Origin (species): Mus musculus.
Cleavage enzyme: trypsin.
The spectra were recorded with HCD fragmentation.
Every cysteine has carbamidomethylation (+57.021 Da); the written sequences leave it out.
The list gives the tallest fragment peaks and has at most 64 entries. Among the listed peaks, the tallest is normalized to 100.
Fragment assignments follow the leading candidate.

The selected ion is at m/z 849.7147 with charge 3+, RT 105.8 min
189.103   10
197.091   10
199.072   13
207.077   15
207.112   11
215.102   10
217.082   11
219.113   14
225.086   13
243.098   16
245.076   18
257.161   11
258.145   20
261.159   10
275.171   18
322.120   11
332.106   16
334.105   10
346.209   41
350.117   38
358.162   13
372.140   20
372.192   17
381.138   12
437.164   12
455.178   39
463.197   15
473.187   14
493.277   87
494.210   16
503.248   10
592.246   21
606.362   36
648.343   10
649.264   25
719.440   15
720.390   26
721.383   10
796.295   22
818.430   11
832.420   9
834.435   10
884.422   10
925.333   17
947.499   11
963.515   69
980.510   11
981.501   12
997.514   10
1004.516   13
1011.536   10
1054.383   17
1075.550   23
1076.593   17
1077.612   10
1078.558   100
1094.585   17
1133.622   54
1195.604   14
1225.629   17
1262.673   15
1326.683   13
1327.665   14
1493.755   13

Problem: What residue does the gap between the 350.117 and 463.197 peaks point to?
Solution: Subtraction gives 113.080, which matches the residue mass of leucine or isoleucine (L/I) (113.084).

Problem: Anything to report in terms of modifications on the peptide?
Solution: Yes, namely acetylation on the N-terminus and oxidation on M6.

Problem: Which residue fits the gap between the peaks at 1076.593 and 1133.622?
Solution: Gap 57.029: glycine (G), residue mass 57.021.

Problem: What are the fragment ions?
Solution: 199.07 internal ES-H2O, 217.08 internal ES, 219.11 internal FA, 245.08 internal DE, 257.16 y2-H2O, 258.15 y2-NH3, 261.16 internal IF, 275.17 y2, 322.12 a2, 332.11 b2-H2O, 334.11 internal EGM[Oxidation], 346.21 y3, 350.12 b2, 358.16 internal LDE, 463.20 b3, 493.28 y4, 592.25 b4, 606.36 y5, 649.26 b5, 719.44 y6, 796.30 b6, 925.33 b7, 963.52 y8, 1054.38 b8, 1076.59 y9, 1133.62 y10, 1262.67 y11, 1493.76 y14

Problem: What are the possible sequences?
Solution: [Acetyl]-FCLEGM[Oxidation]EESGSEGLDELIFAQK - fairly confident, 90%

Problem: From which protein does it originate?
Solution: Cytosolic non-specific dipeptidase (Cndp2, Q9D1A2), residues 160 to 181.